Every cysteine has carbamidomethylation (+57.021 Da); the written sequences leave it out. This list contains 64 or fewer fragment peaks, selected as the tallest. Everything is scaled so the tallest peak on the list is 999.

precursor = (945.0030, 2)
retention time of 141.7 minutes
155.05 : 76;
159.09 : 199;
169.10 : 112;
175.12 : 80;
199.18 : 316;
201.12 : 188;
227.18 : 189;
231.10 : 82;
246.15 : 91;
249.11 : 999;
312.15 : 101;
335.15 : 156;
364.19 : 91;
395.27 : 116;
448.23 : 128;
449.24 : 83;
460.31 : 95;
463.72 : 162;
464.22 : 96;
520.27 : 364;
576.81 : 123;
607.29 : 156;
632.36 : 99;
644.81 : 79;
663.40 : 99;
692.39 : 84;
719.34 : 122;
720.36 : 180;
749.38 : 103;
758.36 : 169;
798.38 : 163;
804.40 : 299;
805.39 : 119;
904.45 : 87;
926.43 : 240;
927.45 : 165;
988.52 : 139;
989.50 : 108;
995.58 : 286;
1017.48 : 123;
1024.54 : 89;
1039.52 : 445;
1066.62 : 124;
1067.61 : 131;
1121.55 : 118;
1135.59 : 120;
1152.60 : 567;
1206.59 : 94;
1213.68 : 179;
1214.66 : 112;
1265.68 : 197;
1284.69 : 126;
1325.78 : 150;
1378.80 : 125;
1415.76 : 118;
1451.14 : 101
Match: IIPALSNWEQILYVTE - 0.90
PTMs: none
Chemical formula: C89H137N19O26
Calculated monoisotopic mass: 1887.9982 Da
Mass error: -3.6 ppm
Explained intensity: 34%
Cleavages seen: 7 of 15
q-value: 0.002
Observed mass: 1887.991 Da
Fragment assignments:
y2+	249.11
b2+	227.18
b4+	395.27
b9+	1024.54
b10+	1152.60
b11+	1265.68
b12+	1378.80
y2-H2O+	231.10
b7-NH3+	692.39
b10-NH3+	1135.59
a2+	199.18
int YVT	364.19
Imm-W	159.09

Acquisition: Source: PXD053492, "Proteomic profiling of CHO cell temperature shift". Origin (species): Cricetulus griseus. Experimental condition: strain: CHO-K1 (monoclonal antibody producing); material: cells; medium: SFM-II; treatment: 37 °C (no shift). Digestion of the proteins employed trypsin. Note that the data were acquired on Orbitrap Eclipse with HCD fragmentation.